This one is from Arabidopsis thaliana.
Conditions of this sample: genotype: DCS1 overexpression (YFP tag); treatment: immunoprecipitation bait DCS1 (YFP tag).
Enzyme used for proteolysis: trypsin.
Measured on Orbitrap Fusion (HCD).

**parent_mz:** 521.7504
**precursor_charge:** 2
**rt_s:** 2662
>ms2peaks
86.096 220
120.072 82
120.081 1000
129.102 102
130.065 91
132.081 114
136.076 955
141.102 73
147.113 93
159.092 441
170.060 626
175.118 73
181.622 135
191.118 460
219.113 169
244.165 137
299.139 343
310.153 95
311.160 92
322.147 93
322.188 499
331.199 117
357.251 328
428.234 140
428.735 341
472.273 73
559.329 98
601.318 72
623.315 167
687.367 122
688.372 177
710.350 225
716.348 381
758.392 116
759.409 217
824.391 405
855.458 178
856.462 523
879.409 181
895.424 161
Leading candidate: FANSSVDFR [almost certain, 99%]
Modifications: none
Calculated monoisotopic mass: 1041.4880 Da
Error: -1.6 ppm
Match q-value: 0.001
Matched peaks: 175.118 (y1), 322.188 (y2), 623.315 (y5), 710.350 (y6), 824.391 (y7), 895.424 (y8), 219.113 (b2), 191.118 (a2), 120.081 (imm(F))